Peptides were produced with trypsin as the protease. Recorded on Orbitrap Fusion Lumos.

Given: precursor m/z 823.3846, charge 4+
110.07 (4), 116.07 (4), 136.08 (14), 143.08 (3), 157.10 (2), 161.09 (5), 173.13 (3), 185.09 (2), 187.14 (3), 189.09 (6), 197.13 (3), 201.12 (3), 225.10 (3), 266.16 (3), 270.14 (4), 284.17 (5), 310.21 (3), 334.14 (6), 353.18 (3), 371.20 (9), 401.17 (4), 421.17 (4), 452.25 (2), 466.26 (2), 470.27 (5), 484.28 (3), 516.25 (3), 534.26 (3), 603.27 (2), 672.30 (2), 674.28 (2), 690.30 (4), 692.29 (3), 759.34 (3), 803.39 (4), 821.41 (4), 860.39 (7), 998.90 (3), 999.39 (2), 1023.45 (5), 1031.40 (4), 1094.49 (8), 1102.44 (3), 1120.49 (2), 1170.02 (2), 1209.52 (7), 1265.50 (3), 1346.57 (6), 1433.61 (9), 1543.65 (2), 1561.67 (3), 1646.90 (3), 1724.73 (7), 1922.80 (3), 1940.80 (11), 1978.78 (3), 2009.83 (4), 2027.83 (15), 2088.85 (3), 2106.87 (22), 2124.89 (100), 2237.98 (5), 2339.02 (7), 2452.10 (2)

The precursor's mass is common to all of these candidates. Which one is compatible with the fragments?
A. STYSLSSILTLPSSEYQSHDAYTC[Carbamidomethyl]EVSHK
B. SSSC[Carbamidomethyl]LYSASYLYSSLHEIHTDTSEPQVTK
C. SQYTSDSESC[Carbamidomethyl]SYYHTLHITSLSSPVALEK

Option A: STYSLSSILTLPSSEYQSHDAYTC[Carbamidomethyl]EVSHK. Ion types: b and y; matched: 20 for A, 0 for B and 0 for C.

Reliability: 99%
Peak assignments: 110.07 is immonium H, 136.08 is immonium Y, 157.10 is internal-PS-CO, 161.09 is a(2), 173.13 is internal-SL-CO, 185.09 is internal-PS, 189.09 is b(2), 201.12 is internal-SL, 225.10 is internal-SH, 266.16 is y(2)-H2O, 284.17 is y(2), 334.14 is b(3)-H2O, 371.20 is y(3), 401.17 is internal-PSSE, 421.17 is b(4)-H2O, 470.27 is y(4), 534.26 is b(5)-H2O, 692.29 is internal-PSSEYQ, 759.34 is y(6), 821.41 is b(8)-H2O, 860.39 is y(7), 1023.45 is y(8), 1094.49 is y(9), 1170.02 is y(20)²⁺, 1209.52 is y(10), 1346.57 is y(11), 1433.61 is y(12), 1543.65 is y(13)-H2O, 1561.67 is y(13), 1724.73 is y(14), 1922.80 is y(16)-H2O, 1940.80 is y(16), 2009.83 is y(17)-H2O, 2027.83 is y(17), 2106.87 is y(18)-H2O, 2124.89 is y(18), 2237.98 is y(19), 2339.02 is y(20), 2452.10 is y(21)